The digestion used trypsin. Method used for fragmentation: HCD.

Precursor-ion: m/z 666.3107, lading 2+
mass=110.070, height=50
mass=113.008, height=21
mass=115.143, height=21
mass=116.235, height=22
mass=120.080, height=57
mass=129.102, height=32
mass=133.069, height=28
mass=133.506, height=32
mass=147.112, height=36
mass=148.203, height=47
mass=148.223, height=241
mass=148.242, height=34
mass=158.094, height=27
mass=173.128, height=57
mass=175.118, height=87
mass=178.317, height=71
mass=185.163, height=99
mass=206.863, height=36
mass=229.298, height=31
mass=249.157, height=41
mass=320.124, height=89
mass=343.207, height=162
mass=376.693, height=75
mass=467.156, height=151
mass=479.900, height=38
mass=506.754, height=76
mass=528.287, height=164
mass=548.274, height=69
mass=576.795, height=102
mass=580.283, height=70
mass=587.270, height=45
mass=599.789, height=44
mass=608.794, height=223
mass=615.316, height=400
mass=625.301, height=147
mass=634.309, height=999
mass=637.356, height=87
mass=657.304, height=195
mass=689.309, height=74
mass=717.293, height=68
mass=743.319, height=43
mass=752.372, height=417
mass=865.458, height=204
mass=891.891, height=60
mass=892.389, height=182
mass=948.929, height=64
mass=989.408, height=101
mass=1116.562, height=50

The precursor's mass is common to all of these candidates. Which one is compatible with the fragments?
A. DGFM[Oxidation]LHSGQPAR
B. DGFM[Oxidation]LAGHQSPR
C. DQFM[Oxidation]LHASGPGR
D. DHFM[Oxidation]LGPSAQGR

Choice A, DGFM[Oxidation]LHSGQPAR. Matches among the b and y ions: 14 for A, 9 for B, 2 for C and 4 for D.

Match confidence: 0.99
Peak labels:
precursor-CH4SO++: 634.309
y7+: 752.372
y6+: 615.316
y11++: 608.794
y8+: 865.458
precursor-H2O++: 657.304
y5+: 528.287
y3+: 343.207
b4+: 467.156
y11-CH4SO++: 576.795
b9+: 989.408
b3+: 320.124
y1+: 175.118
y9++: 506.754
y7++: 376.693
y10++: 580.283
b6+: 717.293
immonium F: 120.080
immonium H: 110.070
y11-H2O++: 599.789
y1-NH3+: 158.094